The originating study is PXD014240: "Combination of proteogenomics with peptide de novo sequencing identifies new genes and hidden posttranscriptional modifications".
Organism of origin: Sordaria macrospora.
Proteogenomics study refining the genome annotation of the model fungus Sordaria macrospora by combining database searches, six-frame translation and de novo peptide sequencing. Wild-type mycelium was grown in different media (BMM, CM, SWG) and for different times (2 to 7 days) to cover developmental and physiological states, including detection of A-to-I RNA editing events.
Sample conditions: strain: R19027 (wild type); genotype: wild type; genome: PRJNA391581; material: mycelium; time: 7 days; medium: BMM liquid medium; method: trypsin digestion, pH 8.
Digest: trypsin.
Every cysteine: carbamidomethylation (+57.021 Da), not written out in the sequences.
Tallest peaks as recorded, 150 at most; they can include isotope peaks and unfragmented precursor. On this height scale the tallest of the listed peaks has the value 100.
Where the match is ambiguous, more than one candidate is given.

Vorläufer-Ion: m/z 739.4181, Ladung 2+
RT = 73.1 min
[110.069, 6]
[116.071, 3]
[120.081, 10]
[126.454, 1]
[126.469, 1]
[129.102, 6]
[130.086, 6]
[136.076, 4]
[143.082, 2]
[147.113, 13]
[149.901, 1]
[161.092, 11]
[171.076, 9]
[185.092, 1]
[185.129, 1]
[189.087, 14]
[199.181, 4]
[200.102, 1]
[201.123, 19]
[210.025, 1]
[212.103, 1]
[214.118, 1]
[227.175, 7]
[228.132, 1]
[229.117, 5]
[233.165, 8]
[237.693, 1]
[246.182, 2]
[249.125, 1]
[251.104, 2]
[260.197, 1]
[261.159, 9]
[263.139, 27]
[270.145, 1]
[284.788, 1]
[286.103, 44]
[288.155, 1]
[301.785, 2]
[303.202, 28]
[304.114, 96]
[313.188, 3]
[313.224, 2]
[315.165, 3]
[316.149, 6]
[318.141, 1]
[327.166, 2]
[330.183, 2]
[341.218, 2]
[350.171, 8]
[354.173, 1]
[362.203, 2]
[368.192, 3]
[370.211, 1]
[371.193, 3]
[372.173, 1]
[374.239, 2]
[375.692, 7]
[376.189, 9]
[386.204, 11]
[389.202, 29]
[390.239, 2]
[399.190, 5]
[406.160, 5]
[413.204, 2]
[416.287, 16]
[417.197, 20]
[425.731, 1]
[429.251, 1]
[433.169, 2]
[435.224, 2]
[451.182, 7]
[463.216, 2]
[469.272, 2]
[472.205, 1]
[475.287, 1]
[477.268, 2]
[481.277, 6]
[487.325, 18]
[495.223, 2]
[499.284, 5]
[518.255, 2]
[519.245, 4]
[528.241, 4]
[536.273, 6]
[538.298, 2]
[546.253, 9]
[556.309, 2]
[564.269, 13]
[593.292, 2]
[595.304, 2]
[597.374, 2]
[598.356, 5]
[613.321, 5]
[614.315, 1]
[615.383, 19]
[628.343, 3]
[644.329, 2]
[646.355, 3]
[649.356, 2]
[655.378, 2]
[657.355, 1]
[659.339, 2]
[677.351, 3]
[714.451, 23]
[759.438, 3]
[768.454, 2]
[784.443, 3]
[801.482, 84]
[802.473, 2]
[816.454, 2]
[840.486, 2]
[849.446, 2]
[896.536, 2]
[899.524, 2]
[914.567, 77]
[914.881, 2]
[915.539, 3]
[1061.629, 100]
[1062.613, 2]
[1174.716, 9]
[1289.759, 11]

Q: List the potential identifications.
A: {"TSDIFLSVQAIGVK": "near certain"}

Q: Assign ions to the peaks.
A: 120.08 (Imm-F) | 129.10 (y(1)-H2O) | 130.09 (y(1)-NH3) | 147.11 (y(1)) | 161.09 (a(2)) | 171.08 (b(2)-H2O) | 185.13 (int(AI)) | 189.09 (b(2)) | 200.10 (int(QA)) | 201.12 (int(LS)) | 228.13 (int(VQ)) | 229.12 (int(DI)) | 233.17 (int(IF-CO)) | 246.18 (y(2)) | 261.16 (int(IF)) | 286.10 (b(3)-H2O) | 303.20 (y(3)) | 304.11 (b(3)) | 313.19 (int(QAI)) | 315.17 (int(SVQ)) | 316.15 (int(SDI)) | 341.22 (int(AIGV)) | 370.21 (int(QAIG)) | 376.19 (int(DIF)) | 386.20 (int(SVQA)) | 389.20 (a(4)) | 399.19 (b(4)-H2O) | 416.29 (y(4)) | 417.20 (b(4)) | 463.22 (int(SDIF)) | 487.33 (y(5)) | 536.27 (a(5)) | 546.25 (b(5)-H2O) | 564.27 (b(5)) | 598.36 (y(6)-NH3) | 615.38 (y(6)) | 649.36 (a(6)) | 659.34 (b(6)-H2O) | 677.35 (b(6)) | 714.45 (y(7)) | 801.48 (y(8)) | 914.57 (y(9)) | 1061.63 (y(10)) | 1174.72 (y(11))

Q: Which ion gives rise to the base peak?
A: The peak at m/z 1061.629 comes from y(10), that is, the last 10 residues (FLSVQAIGVK), charge 1+.

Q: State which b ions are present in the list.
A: b2, b3, b4, b5 and b6.

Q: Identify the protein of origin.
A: Maintenance of telomere capping protein 1 (SMACR_00555, A0A8S9A306), residues 416 to 429.

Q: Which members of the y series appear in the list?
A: y1, y2, y3, y4, y5, y6, y7, y8, y9, y10 and y11.